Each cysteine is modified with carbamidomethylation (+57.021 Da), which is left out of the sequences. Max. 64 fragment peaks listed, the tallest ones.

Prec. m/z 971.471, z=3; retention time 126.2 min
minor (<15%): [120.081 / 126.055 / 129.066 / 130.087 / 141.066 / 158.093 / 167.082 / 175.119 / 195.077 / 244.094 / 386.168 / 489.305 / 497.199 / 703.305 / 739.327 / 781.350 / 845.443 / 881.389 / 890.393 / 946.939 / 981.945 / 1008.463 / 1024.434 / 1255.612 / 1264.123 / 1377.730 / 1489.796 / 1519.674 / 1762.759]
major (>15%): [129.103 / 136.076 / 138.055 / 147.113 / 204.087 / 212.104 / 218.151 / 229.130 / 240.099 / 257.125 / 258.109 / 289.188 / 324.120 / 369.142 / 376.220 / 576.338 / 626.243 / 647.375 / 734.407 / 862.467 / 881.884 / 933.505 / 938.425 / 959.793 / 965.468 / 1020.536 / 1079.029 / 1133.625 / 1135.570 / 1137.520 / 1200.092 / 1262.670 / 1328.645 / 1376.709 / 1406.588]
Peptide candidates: no reliable match

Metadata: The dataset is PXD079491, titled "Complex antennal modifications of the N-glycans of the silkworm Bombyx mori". Species: Bombyx mori. Conditions of this sample: extract: HILIC glycopeptide enrichment, trypsin in-solution digest. Protein digestion was performed with trypsin. Instrument: Q Exactive HF (fragmentation by HCD).